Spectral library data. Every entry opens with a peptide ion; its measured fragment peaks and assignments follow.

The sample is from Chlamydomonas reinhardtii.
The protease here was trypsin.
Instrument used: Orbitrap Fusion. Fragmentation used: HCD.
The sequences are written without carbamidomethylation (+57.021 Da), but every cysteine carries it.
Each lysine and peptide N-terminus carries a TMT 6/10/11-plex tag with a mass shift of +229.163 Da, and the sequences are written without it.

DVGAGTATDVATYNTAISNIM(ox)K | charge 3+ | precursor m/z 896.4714
136.0756 : 22 imm(Y)
173.4622 : 7
173.4813 : 12
216.0968 : 7 int. NT
230.1705 : 12 tag ion
270.1079 : 6
356.6960 : 8
361.1493 : 9 int. TYN-H2O
376.2764 : 24 y1
379.1621 : 6 int. TYN
392.2142 : 20
401.2192 : 9
442.7381 : 14
451.7444 : 11
459.3160 : 23 y2-CH4SO
469.2387 : 10
500.2496 : 20
509.2589 : 14
523.3118 : 35 y2
558.7936 : 19
572.3224 : 12 b4
594.8092 : 6
629.3481 : 12 b5
635.8288 : 13
636.3948 : 9 y3
644.8345 : 9
686.4378 : 12 y4-CH4SO
703.3641 : 8
712.3857 : 6 b6-H2O
717.8580 : 8
730.3953 : 24 b6
750.4376 : 22 y4
773.4738 : 51 y5-CH4SO
801.4374 : 24 b7
802.4285 : 8
824.4772 : 9
824.9027 : 14
833.9055 : 7
834.4108 : 9
837.4713 : 75 y5
861.4341 : 12
886.5618 : 25 y6-CH4SO
887.5515 : 10
902.4743 : 19 b8
950.5547 : 36 y6
957.5906 : 18 y7-CH4SO
1017.5046 : 100 b9
1021.6005 : 20 y7
1058.6360 : 13 y8-CH4SO
1116.5759 : 49 b10
1122.6208 : 7
1172.6805 : 10 y9-CH4SO
1187.6127 : 50 b11
1236.6804 : 9 y9
1237.6818 : 10 y9 iso1
1244.6259 : 7
1270.6582 : 25 b12-H2O
1288.6613 : 24 b12
1289.6464 : 16
1399.7332 : 7 y10
1433.7211 : 7 b13-H2O
1451.7266 : 8 b13
1565.7638 : 7 b14
1930.8956 : 8
Posterior probability: 99%